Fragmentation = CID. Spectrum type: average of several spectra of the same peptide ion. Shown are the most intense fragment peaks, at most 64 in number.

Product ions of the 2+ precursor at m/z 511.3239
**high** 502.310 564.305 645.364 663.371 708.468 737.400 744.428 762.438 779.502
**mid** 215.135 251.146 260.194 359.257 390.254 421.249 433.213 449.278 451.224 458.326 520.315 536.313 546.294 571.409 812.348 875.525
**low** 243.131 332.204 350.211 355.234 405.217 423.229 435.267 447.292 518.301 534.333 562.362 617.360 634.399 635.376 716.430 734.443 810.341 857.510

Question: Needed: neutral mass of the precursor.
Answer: Mass (neutral) 1020.633 Da, computed as (m/z − 1.00728) × 2.

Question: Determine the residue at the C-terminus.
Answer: K, that is, lysine.

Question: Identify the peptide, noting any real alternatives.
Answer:
1. EIAHLVVLK (very high)

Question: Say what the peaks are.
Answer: 215.14 [a_2]; 243.13 [b_2]; 251.15 [HL internal]; 260.19 [y_2]; 350.21 [HLV internal]; 359.26 [y_3]; 390.25 [y_7++]; 421.25 [AHLV internal]; 423.23 [a_4]; 433.21 [b_4-H2O]; 435.27 [IAHL internal]; 449.28 [HLVV internal]; 451.22 [b_4]; 458.33 [y_4]; 502.31 [p-H2O++]; 536.31 [a_5]; 546.29 [b_5-H2O]; 564.31 [b_5]; 571.41 [y_5]; 635.38 [a_6]; 645.36 [b_6-H2O]; 663.37 [b_6]; 708.47 [y_6]; 734.44 [a_7]; 744.43 [b_7-H2O]; 762.44 [b_7]; 779.50 [y_7]; 857.51 [b_8-H2O]; 875.53 [b_8]

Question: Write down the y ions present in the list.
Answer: y2, y3, y4, y5, y6 and y7.

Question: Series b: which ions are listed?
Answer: b2, b4, b5, b6, b7 and b8.